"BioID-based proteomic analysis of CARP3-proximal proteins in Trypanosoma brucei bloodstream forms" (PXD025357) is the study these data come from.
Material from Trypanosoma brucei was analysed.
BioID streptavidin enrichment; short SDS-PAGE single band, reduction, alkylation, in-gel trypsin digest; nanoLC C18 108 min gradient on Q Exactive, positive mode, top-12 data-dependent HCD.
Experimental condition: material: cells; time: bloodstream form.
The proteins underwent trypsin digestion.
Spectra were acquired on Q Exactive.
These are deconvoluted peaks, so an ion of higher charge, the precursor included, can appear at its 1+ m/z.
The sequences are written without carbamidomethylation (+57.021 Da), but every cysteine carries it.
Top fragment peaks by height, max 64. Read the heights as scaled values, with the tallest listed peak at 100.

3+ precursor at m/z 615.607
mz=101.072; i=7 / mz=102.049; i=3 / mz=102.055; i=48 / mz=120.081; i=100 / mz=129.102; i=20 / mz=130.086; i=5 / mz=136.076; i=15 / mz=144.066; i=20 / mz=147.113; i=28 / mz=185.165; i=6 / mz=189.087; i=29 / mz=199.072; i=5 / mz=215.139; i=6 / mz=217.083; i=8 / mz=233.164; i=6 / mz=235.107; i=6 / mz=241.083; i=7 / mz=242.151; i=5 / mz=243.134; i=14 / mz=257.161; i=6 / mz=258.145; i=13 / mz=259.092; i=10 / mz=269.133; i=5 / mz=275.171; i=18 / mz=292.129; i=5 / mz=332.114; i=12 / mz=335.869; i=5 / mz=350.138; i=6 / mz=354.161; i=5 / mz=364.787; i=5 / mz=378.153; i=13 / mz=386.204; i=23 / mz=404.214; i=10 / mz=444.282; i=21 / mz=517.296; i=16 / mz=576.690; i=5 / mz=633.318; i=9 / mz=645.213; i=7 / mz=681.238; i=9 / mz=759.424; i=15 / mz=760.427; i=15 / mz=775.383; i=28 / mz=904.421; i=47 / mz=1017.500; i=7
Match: DTDFSDFLEEELEQK
Probability: 0.99
Modifications: none; Elemental formula: C80H117N17O33; Matched intensity: 74%; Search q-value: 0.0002; Observed mass: 1843.799 Da; Order not shown by the fragments: D1-T2, F4-D6
Fragment matches:
* 101.072 = immonium Q
* 102.055 = immonium E
* 120.081 = immonium F
* 129.102 = y1-H2O+
* 130.086 = y1-NH3+
* 147.113 = y1+
* 189.087 = a2+
* 199.072 = b2-H2O+
* 215.139 = internal-LE-CO
* 217.083 = b2+
* 235.107 = internal-FS
* 241.083 = internal-EE-H2O
* 243.134 = internal-LE
* 257.161 = y2-H2O+
* 258.145 = y2-NH3+
* 259.092 = internal-EE
* 275.171 = y2+
* 332.114 = b3+
* 386.204 = y3-H2O+
* 404.214 = y3+
* 517.296 = y4+
* 681.238 = b6+
* 775.383 = y6+
* 904.421 = y7+
* 1017.500 = y8+